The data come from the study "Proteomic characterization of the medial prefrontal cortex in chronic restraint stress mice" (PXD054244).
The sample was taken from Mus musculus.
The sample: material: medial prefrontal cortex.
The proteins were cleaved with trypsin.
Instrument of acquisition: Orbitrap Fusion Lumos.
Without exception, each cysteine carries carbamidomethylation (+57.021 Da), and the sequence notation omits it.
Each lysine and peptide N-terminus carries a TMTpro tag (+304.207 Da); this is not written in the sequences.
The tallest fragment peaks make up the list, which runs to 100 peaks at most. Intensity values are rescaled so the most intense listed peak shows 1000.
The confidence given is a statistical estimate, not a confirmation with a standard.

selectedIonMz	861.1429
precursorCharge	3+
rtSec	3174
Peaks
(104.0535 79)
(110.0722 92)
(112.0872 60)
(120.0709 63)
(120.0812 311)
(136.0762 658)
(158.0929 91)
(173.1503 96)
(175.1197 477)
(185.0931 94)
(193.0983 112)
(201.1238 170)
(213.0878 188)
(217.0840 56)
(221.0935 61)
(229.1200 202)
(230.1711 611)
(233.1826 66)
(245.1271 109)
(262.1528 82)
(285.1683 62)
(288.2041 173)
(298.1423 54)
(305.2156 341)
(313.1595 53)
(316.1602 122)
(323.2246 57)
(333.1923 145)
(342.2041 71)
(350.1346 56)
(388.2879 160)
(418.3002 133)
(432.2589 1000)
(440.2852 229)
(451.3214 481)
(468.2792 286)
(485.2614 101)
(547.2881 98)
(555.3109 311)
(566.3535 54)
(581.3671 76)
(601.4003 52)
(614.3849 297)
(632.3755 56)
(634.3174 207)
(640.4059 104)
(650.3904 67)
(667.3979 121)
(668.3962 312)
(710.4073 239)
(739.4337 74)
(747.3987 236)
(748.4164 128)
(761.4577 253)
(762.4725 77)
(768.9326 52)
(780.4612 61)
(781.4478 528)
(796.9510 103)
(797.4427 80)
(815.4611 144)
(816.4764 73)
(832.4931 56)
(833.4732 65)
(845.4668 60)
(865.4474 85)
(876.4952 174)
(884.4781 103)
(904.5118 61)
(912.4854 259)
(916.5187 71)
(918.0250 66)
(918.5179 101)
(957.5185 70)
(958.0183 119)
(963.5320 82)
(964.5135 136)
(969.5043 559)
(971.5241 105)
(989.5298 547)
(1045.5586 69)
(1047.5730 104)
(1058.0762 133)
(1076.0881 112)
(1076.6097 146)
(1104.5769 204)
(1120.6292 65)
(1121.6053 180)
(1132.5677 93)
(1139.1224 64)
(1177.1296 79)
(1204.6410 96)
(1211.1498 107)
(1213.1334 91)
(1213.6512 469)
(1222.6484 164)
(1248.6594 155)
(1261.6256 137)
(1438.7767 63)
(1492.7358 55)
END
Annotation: 112.0872 immonium R-NH3, 120.0812 immonium F, 136.0762 immonium Y, 158.0929 y1-NH3, 175.1197 y1, 245.1271 y2-NH3, 262.1528 y2, 305.2156 tag ion, 316.1602 y3-NH3, 333.1923 y3, 432.2589 y4, 440.2852 a1, 468.2792 b1, 547.2881 y5, 555.3109 b2, 634.3174 y6, 640.4059 a3, 650.3904 b3-H2O, 668.3962 b3, 739.4337 b7++, 747.3987 y7, 768.9326 y11++, 796.9510 b8++, 797.4427 b4-H2O, 815.4611 b4, 916.5187 b5, 918.0250 b10++, 957.5185 y14++, 958.0183 y14++ 13C, 971.5241 y9-H2O, 989.5298 y9, 1045.5586 b6
Candidate peptides:
1) YSIFTEKDEILSDVASR (prob. 99%)
Chemical formula: C103[13C]14H187N23[15N]4O37; Calculated mass: 2580.3932 Da; Bonds covered: 15 of 16; Protein match: Cysteine protease ATG4B (Atg4b, Q8BGE6); Location: 33-49; Protein's organism: Mus musculus; Order not shown by the fragments: E9-I10